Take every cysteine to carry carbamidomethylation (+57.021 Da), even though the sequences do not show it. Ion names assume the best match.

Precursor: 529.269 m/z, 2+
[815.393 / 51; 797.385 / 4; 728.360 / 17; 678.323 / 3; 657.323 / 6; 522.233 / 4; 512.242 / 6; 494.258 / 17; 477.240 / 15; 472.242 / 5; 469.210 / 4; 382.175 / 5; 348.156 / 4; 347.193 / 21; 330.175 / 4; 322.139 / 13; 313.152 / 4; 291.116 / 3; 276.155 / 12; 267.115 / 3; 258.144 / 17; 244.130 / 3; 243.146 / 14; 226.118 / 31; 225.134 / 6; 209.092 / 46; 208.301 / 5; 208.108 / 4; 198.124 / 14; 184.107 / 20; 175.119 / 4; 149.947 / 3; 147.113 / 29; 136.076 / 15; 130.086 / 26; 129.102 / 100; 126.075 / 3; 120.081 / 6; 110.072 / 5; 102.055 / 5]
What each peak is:
immonium E: 102.055
immonium F: 120.081
y1-H2O: 129.102
y1-NH3: 130.086
immonium Y: 136.076
y1: 147.113
b2-H2O: 225.134
b2-NH3: 226.118
b2: 243.146
y2-H2O: 258.144
y2: 276.155
b3-NH3: 313.152
int(SAY): 322.139
b3: 330.175
y3: 347.193
int(FAE): 348.156
int(AYF): 382.175
int(SAYF): 469.210
y8++: 472.242
y4: 494.258
y5: 657.323
y6: 728.360
y7-H2O: 797.385
y7: 815.393
Suggested sequence: NKSAYFAEK
Confidence: 99%
Calculated monoisotopic mass: 1056.5240 Da; Intensity explained: 75%; Backbone bonds with an ion: 8 of 8; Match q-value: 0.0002; Organism: Homo sapiens

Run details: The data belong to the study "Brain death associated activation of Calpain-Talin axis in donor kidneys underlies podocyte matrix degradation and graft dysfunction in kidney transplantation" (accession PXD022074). The sample was prepared from Homo sapiens. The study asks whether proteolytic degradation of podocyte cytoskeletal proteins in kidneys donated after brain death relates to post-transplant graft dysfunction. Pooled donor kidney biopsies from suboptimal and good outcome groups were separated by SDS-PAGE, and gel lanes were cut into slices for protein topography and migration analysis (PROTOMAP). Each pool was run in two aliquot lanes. Sample conditions: run type: fraction series; material: kidney cortex biopsy, pooled; fraction: gel slice 17. The proteins underwent trypsin digestion. Mass spectrometer used: Q Exactive HF.